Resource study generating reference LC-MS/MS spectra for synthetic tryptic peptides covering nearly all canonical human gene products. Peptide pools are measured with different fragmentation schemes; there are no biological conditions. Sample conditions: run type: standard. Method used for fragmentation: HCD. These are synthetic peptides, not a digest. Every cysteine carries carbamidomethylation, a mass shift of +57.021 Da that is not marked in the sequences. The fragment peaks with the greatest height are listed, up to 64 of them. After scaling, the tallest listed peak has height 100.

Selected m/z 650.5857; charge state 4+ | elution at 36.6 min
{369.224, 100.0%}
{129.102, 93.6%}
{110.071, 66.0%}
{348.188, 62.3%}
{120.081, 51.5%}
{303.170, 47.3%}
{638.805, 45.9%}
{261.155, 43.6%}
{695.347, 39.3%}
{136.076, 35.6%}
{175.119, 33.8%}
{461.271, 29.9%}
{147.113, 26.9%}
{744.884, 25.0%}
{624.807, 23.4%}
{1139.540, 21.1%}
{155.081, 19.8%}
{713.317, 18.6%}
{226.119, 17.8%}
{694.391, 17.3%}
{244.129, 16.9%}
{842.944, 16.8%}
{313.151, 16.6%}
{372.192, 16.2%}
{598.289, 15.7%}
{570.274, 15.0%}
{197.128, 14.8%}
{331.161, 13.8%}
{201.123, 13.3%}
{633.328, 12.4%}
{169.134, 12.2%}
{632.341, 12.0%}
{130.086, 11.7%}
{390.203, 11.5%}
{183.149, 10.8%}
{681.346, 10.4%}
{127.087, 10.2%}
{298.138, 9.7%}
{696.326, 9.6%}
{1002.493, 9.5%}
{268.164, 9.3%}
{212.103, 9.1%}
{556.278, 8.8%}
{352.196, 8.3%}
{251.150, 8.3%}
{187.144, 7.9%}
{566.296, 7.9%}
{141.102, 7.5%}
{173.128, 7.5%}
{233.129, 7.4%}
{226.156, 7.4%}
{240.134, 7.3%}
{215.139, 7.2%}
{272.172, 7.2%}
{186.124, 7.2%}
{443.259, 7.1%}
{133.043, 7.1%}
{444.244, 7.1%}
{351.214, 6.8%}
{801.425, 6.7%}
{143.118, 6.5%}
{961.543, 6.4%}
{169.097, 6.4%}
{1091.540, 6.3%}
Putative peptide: TLDRETQSAHHLVLTALDGGDPPR, very high, 99%
Calculated monoisotopic mass: 2598.3150 Da
Explained intensity: 37%
Marked peaks: 110.071 = imm(H), 175.119 = y1, 187.144 = a2, 197.128 = b2-H2O, 215.139 = b2, 272.172 = y2, 351.214 = y3-H2O, 352.196 = y3-NH3, 369.224 = y3, 570.274 = b10++, 598.289 = y6, 638.805 = b11++, 695.347 = b12++, 713.317 = y7, 744.884 = b13++, 801.425 = b14++, 842.944 = b15-H2O++, 1002.493 = b9, 1139.540 = b10